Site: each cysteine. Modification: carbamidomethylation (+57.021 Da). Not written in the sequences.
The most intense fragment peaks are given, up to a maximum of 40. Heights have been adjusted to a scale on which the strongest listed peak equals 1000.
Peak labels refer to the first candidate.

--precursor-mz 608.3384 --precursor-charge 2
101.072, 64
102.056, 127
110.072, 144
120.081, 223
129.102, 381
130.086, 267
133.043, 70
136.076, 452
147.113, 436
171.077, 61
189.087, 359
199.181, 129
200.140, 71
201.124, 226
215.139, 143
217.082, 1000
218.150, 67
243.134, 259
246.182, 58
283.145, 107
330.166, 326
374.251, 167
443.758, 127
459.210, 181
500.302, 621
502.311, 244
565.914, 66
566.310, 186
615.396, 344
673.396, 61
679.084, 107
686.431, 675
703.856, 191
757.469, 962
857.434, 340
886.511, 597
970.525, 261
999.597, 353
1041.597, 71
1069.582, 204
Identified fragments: b2 = 217.082, y7 = 757.469, y6 = 686.431, y9²⁺ = 500.302, y8 = 886.511, y1 = 147.113, y1-H2O = 129.102, a2 = 189.087, y9 = 999.597, y5 = 615.396, b3 = 330.166, y1-NH3 = 130.086, EL internal = 243.134, y4 = 502.311, y2-NH3 = 201.124, b4 = 459.210, y3 = 374.251, EL-CO internal = 215.139, y8²⁺ = 443.758, immonium E = 102.056, y2-H2O = 200.140, y2 = 218.150, immonium Q = 101.072
Peptide matches: {"SELEAALQRAK": "almost certain"}
Mods: none
Chemical formula: C51H90N16O18
Calculated monoisotopic mass: 1214.6619 Da
Share of listed intensity explained: 75%
Cleavages seen: 9 of 10
Protein match: Keratin, type II cytoskeletal 8 (KRT8, P05787)
Organism: Homo sapiens
Measured neutral mass: 1214.662 Da
Residues the ladder does not order: S1-E2

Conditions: Source species: Homo sapiens. Sample details: material: colorectal tissue, microdissected cells (FFPE); clinical group: normal mucosa. Fragmentation mode: HCD.